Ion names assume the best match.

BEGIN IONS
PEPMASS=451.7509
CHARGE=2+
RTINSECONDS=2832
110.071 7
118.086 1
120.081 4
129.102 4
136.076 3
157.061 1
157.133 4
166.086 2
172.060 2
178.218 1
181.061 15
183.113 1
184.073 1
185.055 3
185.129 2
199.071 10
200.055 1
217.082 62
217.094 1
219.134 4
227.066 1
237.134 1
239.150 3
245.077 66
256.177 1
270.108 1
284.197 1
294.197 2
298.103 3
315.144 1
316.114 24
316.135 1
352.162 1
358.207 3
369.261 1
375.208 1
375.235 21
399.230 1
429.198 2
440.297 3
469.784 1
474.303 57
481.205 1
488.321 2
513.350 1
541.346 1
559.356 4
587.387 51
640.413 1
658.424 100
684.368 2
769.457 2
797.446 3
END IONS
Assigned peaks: 118.086 = y1 | 157.133 = int AL-CO | 185.129 = int AL | 217.082 = a2 | 219.134 = y2 | 227.066 = b2-H2O | 245.077 = b2 | 256.177 = int VR | 284.197 = int ALV | 294.197 = y5++ | 298.103 = b3-H2O | 316.114 = b3 | 358.207 = y3-NH3 | 369.261 = int LVR | 375.235 = y3 | 429.198 = b4 | 440.297 = int ALVR | 474.303 = y4 | 587.387 = y5 | 640.413 = y6-H2O | 658.424 = y6 | 684.368 = b6 | 769.457 = y7-H2O
Likeliest peptide: DEALVRTV
Certainty: confident
Modified residues: none | Molecular formula: C38H67N11O14 | Monoisotopic mass: 901.4869 Da | Explained intensity: 84% | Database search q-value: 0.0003 | Organism: Homo sapiens | Stretches of unproven order: D1-E2

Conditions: The sample comes from Homo sapiens. Recorded for this sample: extract: HLA-I bound peptides (immunoprecipitation). The samples were not digested with a protease. Instrument and fragmentation method: Orbitrap Fusion Lumos, HCD.